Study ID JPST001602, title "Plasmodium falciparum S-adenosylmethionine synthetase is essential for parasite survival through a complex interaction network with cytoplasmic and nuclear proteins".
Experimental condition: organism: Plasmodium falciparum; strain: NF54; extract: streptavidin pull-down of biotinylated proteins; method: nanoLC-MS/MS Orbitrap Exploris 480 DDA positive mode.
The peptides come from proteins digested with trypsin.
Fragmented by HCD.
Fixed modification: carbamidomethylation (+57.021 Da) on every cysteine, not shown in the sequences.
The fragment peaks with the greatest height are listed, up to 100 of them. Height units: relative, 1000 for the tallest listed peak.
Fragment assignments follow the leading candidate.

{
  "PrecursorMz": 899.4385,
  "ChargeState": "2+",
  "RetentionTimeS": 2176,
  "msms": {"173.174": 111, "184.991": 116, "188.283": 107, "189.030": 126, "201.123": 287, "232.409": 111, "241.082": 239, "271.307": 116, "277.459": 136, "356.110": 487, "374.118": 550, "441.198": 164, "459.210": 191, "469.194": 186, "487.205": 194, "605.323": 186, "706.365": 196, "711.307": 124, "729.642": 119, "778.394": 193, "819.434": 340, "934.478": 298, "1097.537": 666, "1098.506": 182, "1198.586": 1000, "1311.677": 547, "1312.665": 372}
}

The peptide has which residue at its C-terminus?
K, lysine.

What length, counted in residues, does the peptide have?
Number of residues: 15.

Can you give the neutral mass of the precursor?
1796.862 Da, from (m/z − 1.00728) × 2.

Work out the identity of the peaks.
605.323 y5, 706.365 y6 +T, 819.434 y7 +L, 934.478 y8 +D, 1097.537 y9 +Y, 1198.586 y10 +T, 1311.677 y11 +L, 374.118 b3 +EED, 487.205 b4 +I, 241.082 b2-H2O, 356.110 b3-H2O, 469.194 b4-H2O, 459.210 a4

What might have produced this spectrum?
EEDILTYDLTTDLEK
Est. probability: 0.99
Other contenders: none found

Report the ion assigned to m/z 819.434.
m/z 819.434: y7, the last 7 residues (LTTDLEK), charge 1+.